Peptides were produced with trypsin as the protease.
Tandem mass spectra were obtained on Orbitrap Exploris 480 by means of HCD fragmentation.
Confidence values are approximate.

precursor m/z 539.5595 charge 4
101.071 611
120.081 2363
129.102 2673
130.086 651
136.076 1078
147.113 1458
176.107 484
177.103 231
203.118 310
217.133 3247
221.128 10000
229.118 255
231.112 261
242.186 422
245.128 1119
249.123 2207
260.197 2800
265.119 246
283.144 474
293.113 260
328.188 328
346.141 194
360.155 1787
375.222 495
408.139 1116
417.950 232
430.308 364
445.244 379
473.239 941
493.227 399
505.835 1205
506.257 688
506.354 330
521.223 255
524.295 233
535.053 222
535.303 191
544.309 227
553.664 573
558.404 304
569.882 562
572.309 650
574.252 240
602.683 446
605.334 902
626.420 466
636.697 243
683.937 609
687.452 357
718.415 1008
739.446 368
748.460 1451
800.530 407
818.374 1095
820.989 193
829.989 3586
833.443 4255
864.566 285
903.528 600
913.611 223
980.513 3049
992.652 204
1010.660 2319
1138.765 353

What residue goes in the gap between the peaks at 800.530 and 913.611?
Gap 113.081: leucine or isoleucine (L/I), residue mass 113.084.

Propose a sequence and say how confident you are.
TFTFYEDIKPLLEKGLIK [high, 99%]

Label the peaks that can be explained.
147.113 = y1; 260.197 = y2; 430.308 = y4; 558.404 = y5; 687.452 = y6; 800.530 = y7; 913.611 = y8; 1010.660 = y9; 505.835 = y9^2; 1138.765 = y10; 569.882 = y10^2; 626.420 = y11^2; 417.950 = y11^3; 683.937 = y12^2; 748.460 = y13^2; 829.989 = y14^2; 553.664 = y14^3; 903.528 = y15^2; 602.683 = y15^3; 249.123 = b2; 129.102 = y1-H2O; 130.086 = y1-NH3; 242.186 = y2-H2O; 992.652 = y9-H2O; 739.446 = y13-H2O^2; 820.989 = y14-H2O^2; 231.112 = b2-H2O; 221.128 = a2; 535.053 = precursor-H2O^4; 535.303 = precursor-NH3^4; 229.118 = int. DI; 265.119 = int. YE-CO; 293.113 = int. YE; 408.139 = int. YED; 521.223 = int. YEDI; 120.081 = Imm-F; 136.076 = Imm-Y

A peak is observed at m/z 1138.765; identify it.
m/z 1138.765 is assigned as y10, that is, the last 10 residues (KPLLEKGLIK), charge 1+.